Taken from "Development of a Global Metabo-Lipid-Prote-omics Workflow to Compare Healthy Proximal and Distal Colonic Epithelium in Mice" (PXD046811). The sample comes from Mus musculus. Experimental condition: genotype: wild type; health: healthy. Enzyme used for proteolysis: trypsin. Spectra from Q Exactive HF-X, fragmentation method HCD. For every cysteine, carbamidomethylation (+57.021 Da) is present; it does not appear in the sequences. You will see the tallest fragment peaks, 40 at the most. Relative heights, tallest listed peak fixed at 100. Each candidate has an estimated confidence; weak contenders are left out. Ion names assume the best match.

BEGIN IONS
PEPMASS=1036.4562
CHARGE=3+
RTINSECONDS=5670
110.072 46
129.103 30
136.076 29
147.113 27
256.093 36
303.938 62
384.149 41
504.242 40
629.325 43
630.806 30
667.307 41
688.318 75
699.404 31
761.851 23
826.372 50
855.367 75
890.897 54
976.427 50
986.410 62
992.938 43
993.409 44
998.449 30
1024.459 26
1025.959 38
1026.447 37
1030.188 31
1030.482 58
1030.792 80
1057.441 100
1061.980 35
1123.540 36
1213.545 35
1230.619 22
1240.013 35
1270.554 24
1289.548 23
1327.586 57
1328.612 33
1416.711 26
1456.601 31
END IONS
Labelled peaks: y_1 +K = 147.113 | y_4 +NQD = 504.242 | y_5 +Y = 667.307 | y_7 +GM = 855.367 | y_8 +M = 986.410 | y_9 +A = 1057.441 | y_11 +GV = 1213.545 | y_12 +G = 1270.554 | y_13 +G = 1327.586 | y_14 +E = 1456.601 | y_22++ = 1240.013 | y_23++ +V = 1289.548 | b_6 = 629.325 | b_10 = 1123.540 | b_11++ +H = 630.806 | b_12++ +D = 688.318 | b_13++ +F = 761.851 | b_14++ +E = 826.372 | b_15++ +E = 890.897 | b_18++ +GGG = 976.427 | b_19++ +V = 1025.959 | y_1-H2O = 129.103 | b_3-H2O = 256.093 | b_4-H2O = 384.149 | parent-NH3+++ = 1030.792 | imm H = 110.072 | imm Y = 136.076
Best match: DGTQKVTYMVHDFEEGGGVAMGMYNQDK 99%
Calculated monoisotopic mass: 3106.3471 Da | Matched intensity: 72% | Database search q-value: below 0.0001 | Organism: Mus musculus | Observed mass: 3106.347 Da